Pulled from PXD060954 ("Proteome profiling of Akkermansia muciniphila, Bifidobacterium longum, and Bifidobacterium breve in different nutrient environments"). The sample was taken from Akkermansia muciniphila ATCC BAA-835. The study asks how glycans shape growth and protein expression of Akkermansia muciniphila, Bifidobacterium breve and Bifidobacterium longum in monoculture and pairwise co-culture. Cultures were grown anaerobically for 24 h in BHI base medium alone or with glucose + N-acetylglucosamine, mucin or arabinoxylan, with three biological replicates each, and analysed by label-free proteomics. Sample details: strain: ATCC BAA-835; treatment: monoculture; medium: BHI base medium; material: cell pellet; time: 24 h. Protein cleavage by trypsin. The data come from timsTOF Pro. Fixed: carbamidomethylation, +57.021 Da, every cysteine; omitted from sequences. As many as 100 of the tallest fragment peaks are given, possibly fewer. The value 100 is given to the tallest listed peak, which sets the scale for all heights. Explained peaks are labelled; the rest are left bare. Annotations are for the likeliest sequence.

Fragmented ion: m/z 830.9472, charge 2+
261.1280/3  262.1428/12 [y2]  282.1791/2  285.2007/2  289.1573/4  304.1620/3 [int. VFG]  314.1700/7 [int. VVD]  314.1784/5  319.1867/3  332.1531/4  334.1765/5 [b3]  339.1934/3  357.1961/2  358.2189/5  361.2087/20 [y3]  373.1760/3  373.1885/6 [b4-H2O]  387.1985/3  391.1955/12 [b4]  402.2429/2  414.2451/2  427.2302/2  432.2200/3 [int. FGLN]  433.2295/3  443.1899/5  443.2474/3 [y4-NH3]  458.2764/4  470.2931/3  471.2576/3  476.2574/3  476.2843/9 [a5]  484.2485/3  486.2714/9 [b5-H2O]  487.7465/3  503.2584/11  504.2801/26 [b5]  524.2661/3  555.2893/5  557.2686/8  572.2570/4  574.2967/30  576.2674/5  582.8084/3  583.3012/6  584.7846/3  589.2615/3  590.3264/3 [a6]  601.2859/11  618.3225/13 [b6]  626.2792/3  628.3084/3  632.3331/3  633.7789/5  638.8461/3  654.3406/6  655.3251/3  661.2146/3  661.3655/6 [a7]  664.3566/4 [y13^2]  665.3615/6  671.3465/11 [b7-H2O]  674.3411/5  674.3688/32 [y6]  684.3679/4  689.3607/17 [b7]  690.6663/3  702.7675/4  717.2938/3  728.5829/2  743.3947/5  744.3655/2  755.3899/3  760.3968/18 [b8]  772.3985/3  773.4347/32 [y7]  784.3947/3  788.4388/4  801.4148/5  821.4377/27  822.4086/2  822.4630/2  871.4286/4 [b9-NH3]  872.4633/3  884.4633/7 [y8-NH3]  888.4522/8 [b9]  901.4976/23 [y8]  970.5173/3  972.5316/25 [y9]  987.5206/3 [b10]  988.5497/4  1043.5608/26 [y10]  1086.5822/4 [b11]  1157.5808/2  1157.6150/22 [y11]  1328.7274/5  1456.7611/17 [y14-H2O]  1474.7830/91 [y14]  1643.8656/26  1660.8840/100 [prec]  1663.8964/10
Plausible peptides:
#1 SVFGLNAAQVVDVVDK, almost certain
Modifications: none
Chemical formula: C74H121N19O24
Calculated mass: 1659.8832 Da
Matched intensity: 64%
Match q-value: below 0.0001
Precursor neutral mass: 1659.880 Da
Stretches of unproven order: S1-V2, D12-V13, D15-K16